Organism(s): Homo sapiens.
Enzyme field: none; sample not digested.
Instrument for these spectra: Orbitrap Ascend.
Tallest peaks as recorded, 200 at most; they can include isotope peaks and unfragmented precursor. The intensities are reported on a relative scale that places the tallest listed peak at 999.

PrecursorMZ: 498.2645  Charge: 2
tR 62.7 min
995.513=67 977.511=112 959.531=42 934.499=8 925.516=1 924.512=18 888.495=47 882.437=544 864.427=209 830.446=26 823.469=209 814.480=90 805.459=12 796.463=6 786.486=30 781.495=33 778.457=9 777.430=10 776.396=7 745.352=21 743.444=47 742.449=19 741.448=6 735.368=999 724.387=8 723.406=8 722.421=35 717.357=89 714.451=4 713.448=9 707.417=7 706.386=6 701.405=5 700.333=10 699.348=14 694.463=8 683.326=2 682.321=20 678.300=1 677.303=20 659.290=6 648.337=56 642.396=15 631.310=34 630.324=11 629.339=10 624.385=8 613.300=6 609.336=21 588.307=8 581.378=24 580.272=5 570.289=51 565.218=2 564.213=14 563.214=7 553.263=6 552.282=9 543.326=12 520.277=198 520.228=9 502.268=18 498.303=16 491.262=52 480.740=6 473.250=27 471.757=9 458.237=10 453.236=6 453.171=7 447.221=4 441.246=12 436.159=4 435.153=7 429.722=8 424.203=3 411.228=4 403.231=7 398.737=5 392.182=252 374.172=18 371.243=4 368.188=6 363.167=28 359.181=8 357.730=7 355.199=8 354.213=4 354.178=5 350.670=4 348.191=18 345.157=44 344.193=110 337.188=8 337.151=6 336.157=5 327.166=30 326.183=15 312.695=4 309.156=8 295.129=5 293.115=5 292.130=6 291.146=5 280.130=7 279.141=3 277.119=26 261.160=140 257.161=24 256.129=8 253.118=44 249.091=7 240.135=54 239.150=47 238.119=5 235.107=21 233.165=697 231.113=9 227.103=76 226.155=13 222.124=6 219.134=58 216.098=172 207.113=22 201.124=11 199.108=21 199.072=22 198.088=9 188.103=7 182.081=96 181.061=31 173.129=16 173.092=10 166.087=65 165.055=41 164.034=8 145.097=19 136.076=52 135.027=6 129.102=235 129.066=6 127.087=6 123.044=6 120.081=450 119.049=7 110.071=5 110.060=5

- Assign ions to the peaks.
  120.081 = immonium F, 166.087 = y1, 188.103 = int(SQ-CO), 198.088 = int(SQ-H2O), 199.108 = int(PE-CO), 207.113 = int(FS-CO), 216.098 = int(SQ), 226.155 = int(KP), 227.103 = int(PE), 233.165 = a2, 235.107 = int(FS), 257.161 = int(QK), 261.160 = b2, 277.119 = y2-H2O, 295.129 = y2, 326.183 = int(SQK-H2O), 337.188 = int(KPE-H2O), 344.193 = int(SQK), 345.157 = int(FSQ-H2O), 348.191 = b3, 354.213 = int(QKP), 355.199 = int(KPE), 359.181 = y6-H2O++, 363.167 = int(FSQ), 368.188 = y6++, 374.172 = y3-H2O, 392.182 = y3, 441.246 = int(SQKP), 458.237 = b4-H2O, 491.262 = int(FSQK), 502.268 = y4-H2O, 520.277 = y4, 630.324 = y5-H2O, 631.310 = y5-NH3, 648.337 = y5, 701.405 = b6, 717.357 = y6-H2O, 735.368 = y6, 830.446 = b7, 864.427 = y7-H2O, 882.437 = y7

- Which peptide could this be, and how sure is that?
  IFSQKPEF 99%
Further peaks fit a co-eluting peptide: ATTLRLSAY (2+, m/z 498.28): 173.092 = b2, 182.081 = y1, 253.118 = y2, 453.236 = y4, 543.326 = b5, 609.336 = y5, 722.421 = y6, 743.444 = b7, 814.480 = b8, 823.469 = y7, 924.512 = y8